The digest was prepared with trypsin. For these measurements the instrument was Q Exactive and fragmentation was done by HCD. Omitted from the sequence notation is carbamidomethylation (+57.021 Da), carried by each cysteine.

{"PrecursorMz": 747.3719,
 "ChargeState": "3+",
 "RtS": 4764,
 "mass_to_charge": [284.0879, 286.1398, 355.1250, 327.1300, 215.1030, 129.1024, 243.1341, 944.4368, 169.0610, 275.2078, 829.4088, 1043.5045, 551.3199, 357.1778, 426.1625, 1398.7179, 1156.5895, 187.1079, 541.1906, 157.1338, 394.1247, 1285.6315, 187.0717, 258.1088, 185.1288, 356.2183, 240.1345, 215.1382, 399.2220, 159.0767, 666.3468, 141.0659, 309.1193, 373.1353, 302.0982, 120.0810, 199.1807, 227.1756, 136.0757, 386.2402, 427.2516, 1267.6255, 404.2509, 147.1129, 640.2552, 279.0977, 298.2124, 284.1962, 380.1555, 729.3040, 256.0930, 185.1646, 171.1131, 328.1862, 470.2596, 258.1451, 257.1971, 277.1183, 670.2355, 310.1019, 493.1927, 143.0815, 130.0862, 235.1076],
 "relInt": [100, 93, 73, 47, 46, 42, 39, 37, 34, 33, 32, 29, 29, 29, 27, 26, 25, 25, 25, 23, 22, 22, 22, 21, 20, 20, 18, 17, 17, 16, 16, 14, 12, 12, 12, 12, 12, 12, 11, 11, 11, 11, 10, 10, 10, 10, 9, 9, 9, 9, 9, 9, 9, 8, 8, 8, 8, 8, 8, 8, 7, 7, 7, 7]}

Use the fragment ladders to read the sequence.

Charge 3+ and m/z 747.3719 put the neutral mass of the precursor at 2239.094 Da.

We read the y series from the C-terminus, starting from water plus a proton (19.018):
y1 147.1129: +128.0951 = K
y2 275.2078: +128.0949 = K
y3 404.2509: +129.0431 = E
y4 551.3199: +147.0690 = F
y5 666.3468: +115.0269 = D
y6 829.4088: +163.0620 = Y
y7 944.4368: +115.0280 = D
y8 1043.5045: +99.0677 = V
y9 1156.5895: +113.0850 = L/I
y10 1285.6315: +129.0420 = E
y11 1398.7179: +113.0864 = L/I
Spacing between the final y ion and MH+: 841.38 = a gap, not read here

Take a proton (1.007) as the start and read the b series from the N-terminus:
b? 187.0717: +186.0644 = a gap that may be W, or A + D, or E + G (this step gives no order)
b? 302.0982: +115.0265 = D
b? 373.1353: +71.0371 = A
b? 729.3040: +356.1687 = a gap, not read here

Joining the ladders at b 729.3040 and y 1398.7179: 113.09 = L/I

Reading, N- to C-terminus: <gap 186.0644>DA<gap 356.1687>LLELVDYDFEKK (unresolved stretches are given as masses). Each L may be isoleucine.

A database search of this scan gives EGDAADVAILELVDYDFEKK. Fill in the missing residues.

Gap 186.0644 -> EG (186.064)
Gap 356.1687 -> ADVA (356.170)
Total: 2239.090 Da calculated, 2239.094 Da from the precursor.

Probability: 99%
Explained peaks: [(284.0879, "b3-H2O"), (286.1398, "internal-ADV"), (355.1250, "b4-H2O"), (215.1030, "internal-DV"), (129.1024, "y1-H2O"), (243.1341, "internal-LE"), (944.4368, "y7"), (169.0610, "b2-H2O"), (275.2078, "y2"), (829.4088, "y6"), (1043.5045, "y8"), (551.3199, "y4"), (357.1778, "internal-AADV"), (426.1625, "b5-H2O"), (1398.7179, "y11"), (1156.5895, "y9"), (187.1079, "internal-DV-CO"), (541.1906, "b6-H2O"), (157.1338, "internal-AI-CO"), (394.1247, "internal-DYD"), (1285.6315, "y10"), (187.0717, "b2"), (258.1088, "internal-DAA"), (185.1288, "internal-AI"), (356.2183, "internal-ILE"), (240.1345, "internal-EK-H2O"), (215.1382, "internal-LE-CO"), (399.2220, "internal-DVAI"), (159.0767, "a2"), (666.3468, "y5"), (373.1353, "b4"), (302.0982, "b3"), (120.0810, "immonium F"), (199.1807, "internal-IL-CO"), (227.1756, "internal-IL"), (136.0757, "immonium Y"), (386.2402, "y3-H2O"), (1267.6255, "y10-H2O"), (404.2509, "y3"), (147.1129, "y1"), (640.2552, "b7-H2O"), (279.0977, "internal-DY"), (298.2124, "internal-AIL"), (284.1962, "internal-VAI"), (729.3040, "b8"), (171.1131, "internal-VA"), (328.1862, "internal-LVD"), (258.1451, "internal-EK"), (257.1971, "y2-H2O"), (277.1183, "internal-FE"), (493.1927, "internal-VDYD"), (143.0815, "internal-AA"), (130.0862, "y1-NH3")]